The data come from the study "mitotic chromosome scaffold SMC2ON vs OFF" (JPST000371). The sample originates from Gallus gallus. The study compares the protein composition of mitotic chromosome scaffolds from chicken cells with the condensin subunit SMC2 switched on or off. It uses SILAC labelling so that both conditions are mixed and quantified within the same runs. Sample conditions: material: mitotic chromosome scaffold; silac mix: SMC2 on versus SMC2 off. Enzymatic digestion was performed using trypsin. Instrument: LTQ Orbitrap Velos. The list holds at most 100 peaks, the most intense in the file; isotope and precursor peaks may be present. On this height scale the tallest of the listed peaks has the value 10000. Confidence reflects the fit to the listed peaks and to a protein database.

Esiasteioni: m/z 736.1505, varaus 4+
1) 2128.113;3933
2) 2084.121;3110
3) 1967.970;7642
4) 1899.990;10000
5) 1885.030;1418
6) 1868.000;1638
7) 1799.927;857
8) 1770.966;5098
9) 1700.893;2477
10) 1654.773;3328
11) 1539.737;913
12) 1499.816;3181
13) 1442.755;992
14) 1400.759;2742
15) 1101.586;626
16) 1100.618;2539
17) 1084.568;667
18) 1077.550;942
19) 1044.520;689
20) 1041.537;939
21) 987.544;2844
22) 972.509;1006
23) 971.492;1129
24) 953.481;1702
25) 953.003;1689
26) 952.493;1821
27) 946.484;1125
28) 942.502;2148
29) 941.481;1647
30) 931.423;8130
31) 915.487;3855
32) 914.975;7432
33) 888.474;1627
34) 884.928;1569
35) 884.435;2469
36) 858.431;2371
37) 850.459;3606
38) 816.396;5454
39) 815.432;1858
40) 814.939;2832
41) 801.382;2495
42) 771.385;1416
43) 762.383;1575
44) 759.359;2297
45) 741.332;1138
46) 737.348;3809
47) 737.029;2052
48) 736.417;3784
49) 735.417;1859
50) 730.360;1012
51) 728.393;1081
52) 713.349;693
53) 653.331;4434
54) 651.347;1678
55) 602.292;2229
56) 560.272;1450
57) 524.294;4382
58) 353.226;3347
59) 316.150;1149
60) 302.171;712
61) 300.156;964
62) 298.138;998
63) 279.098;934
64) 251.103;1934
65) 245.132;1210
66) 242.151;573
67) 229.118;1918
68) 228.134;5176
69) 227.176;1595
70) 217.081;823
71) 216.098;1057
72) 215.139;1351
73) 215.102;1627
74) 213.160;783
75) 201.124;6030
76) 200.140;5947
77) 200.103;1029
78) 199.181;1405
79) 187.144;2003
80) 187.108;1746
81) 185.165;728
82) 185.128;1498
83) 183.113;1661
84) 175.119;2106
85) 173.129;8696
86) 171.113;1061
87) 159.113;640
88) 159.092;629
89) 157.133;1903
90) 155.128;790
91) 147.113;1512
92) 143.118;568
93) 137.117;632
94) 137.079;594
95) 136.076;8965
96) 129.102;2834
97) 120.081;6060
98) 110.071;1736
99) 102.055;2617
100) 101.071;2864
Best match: NLSEDTVVSILNTINEVIVDNLEAAKK (confidence 90%)
Chemical formula: C127H217N33O46
Monoisotopic mass: 2940.5655 Da
Error: +2.5 ppm
Matched intensity: 18%
Cleavages seen: 9 of 26
Protein match: Catenin delta 1 (CTNND1, A0A3Q2U1A5)
Position in protein: 770-796
Order not fixed by the main ion series: N1-L2, S3-V7, S9-L11, N12-I14, N15-V17, D20-K26
Annotated peaks: 102.055 is imm(E) | 129.102 is y1-H2O | 147.113 is y1 | 200.140 is a2 | 228.134 is b2 | 298.138 is b3-NH3 | 741.332 is b7-H2O | 759.359 is b7 | 858.431 is b8 | 888.474 is y8 | 987.544 is y9 | 1100.618 is y10 | 1499.816 is b14 | 1770.966 is y16 | 2084.121 is y19